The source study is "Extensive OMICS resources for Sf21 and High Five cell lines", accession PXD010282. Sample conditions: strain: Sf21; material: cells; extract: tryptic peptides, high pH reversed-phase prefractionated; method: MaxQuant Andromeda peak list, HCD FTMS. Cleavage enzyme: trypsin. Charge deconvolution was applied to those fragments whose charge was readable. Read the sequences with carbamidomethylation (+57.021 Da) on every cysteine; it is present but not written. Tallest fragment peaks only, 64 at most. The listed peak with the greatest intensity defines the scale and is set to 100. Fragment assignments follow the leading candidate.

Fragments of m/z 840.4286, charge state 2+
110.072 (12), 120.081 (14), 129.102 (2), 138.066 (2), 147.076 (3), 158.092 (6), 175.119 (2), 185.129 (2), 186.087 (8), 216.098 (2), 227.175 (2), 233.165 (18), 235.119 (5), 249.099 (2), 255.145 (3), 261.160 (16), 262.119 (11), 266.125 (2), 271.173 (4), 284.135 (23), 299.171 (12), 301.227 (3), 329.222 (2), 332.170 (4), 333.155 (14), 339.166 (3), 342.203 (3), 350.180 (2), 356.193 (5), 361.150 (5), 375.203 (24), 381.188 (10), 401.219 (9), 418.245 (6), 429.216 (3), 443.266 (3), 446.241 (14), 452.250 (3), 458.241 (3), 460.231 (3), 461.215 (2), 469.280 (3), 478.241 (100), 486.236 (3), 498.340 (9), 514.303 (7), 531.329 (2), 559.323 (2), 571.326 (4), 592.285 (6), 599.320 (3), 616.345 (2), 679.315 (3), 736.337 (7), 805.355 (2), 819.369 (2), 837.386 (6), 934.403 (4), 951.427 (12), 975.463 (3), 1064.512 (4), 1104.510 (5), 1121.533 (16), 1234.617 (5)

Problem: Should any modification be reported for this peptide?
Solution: The answer is no.

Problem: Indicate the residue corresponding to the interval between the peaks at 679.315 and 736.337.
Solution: Gap: 57.022 | Match: glycine (G) | Residue mass: 57.021

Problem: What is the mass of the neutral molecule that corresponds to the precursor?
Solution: It is 1678.843 Da, since (m/z − 1.00728) × 2 gives that value.

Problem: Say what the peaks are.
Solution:
- immonium H, 110.072
- immonium F, 120.081
- y(1), 147.076
- int NA-CO, 158.092
- int AL, 185.129
- int NA, 186.087
- int NT, 216.098
- a(2), 233.165
- int PH, 235.119
- b(2), 261.160
- int FN, 262.119
- y(2)-H2O, 266.125
- y(2), 284.135
- int NAL, 299.171
- int PPH, 332.170
- int FNA, 333.155
- int NALG, 356.193
- b(3), 375.203
- y(3), 381.188
- a(4), 418.245
- b(4)-NH3, 429.216
- b(4), 446.241
- y(4)-H2O, 460.231
- y(4)-NH3, 461.215
- y(4), 478.241
- a(5), 531.329
- b(5), 559.323
- y(5), 592.285
- b(6)-NH3, 599.320
- b(6), 616.345
- y(6), 679.315
- y(7), 736.337
- y(8)-H2O, 819.369
- y(8), 837.386
- y(9)-NH3, 934.403
- y(9), 951.427
- y(10), 1064.512
- y(11)-NH3, 1104.510
- y(11), 1121.533
- y(12), 1234.617

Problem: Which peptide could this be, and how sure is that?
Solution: {"LFNALGINTGSNPPHQ": "99%"}

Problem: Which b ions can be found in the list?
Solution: b2, b3, b4, b5 and b6.

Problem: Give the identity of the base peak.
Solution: m/z 478.241 represents y(4), namely the last 4 residues (PPHQ), charge 1+.

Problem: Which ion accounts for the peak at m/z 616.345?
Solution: That peak, m/z 616.345, is b(6): the first 6 residues (LFNALG), charge 1+.